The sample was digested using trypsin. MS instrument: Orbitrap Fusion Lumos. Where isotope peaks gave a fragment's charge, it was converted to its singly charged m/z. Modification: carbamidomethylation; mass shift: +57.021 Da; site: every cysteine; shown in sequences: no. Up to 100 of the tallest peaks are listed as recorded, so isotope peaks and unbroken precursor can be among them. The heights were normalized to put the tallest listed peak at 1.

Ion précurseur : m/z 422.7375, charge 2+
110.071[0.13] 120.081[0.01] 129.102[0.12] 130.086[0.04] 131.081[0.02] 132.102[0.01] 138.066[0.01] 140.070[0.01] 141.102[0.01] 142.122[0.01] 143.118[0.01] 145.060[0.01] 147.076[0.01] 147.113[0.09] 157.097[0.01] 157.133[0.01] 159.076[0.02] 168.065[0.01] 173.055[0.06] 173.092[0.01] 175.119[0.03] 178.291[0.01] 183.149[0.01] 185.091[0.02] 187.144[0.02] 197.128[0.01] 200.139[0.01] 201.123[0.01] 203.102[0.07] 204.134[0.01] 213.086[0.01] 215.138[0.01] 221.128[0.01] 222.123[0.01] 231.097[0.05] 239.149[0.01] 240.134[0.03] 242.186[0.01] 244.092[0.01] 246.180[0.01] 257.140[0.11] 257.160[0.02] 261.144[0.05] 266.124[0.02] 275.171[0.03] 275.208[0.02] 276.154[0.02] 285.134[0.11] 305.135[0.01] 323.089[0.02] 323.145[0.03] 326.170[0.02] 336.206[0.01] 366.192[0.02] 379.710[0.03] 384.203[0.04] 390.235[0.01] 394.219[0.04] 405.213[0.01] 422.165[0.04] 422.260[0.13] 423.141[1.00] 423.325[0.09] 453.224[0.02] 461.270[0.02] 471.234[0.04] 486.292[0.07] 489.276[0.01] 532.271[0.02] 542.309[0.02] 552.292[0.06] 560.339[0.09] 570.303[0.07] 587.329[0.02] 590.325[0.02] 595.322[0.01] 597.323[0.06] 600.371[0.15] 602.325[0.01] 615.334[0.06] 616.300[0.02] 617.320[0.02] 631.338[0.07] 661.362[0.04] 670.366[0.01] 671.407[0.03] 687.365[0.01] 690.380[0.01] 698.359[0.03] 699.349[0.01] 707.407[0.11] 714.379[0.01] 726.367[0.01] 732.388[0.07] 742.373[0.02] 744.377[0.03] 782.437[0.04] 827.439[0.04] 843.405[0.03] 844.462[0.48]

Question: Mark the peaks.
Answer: y1 at 147.113, y2 at 275.171, y4 at 461.270, y5 at 560.339, y6 at 707.407, b2 at 285.134, b3 at 384.203, b4 at 471.234, b5 at 570.303, b6 at 698.359, y1-H2O at 129.102, y1-NH3 at 130.086, y2-H2O at 257.160, y6-NH3 at 690.380, b3-H2O at 366.192, b4-H2O at 453.224, b5-H2O at 552.292, a2 at 257.140, a5 at 542.309, a6 at 670.366, precursor at 844.462, Imm-H at 110.071, Imm-F at 120.081

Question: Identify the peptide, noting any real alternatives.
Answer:
- HFVSVQK | 99%

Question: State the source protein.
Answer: Integrin alpha-L (Itgal, P24063), residues 287 to 293.

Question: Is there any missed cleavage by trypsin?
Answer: No site was missed.

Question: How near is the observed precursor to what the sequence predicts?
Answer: The calculated m/z equals 422.7374; accordingly, the error equals +0.2 ppm.